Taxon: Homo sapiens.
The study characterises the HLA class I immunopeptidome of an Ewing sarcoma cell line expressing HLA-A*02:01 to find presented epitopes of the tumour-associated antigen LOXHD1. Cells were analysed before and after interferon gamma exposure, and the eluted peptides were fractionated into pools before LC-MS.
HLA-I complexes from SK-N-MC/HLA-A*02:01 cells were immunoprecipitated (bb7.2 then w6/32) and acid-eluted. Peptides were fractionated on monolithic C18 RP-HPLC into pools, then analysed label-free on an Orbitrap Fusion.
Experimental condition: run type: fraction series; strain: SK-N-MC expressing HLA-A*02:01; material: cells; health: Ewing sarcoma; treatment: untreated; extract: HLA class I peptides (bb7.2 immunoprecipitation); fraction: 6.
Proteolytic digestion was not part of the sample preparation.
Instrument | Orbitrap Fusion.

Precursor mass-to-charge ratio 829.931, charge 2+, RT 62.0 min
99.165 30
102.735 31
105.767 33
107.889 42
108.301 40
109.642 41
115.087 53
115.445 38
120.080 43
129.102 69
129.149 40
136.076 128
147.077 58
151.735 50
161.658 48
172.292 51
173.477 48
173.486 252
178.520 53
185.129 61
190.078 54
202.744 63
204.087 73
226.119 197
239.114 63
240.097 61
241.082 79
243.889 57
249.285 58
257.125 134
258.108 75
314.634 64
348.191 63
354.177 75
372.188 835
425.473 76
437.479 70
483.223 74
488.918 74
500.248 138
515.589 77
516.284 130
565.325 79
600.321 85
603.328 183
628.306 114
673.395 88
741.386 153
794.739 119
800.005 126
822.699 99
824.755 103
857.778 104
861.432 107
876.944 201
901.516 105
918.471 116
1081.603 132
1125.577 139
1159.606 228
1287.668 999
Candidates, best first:
1) ALYSVQQQLQQPQQ - 99%
Modifications: none | Intensity explained: 53% | Bond coverage: 8 of 13 | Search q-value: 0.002 | From protein: Cell division cycle and apoptosis regulator protein 1 (CCAR1, Q8IX12) | Protein's organism: Homo sapiens
Labelled peaks:
- immonium Y, 136.076
- y1, 147.077
- b2, 185.129
- internal QP, 226.119
- y2-H2O, 257.125
- y2-NH3, 258.108
- b3, 348.191
- y3-H2O, 354.177
- y3, 372.188
- y4-NH3, 483.223
- y4, 500.248
- b5-H2O, 516.284
- y5, 628.306
- y6, 741.386
- b8, 918.471
- y9, 1125.577
- b10, 1159.606
- b11, 1287.668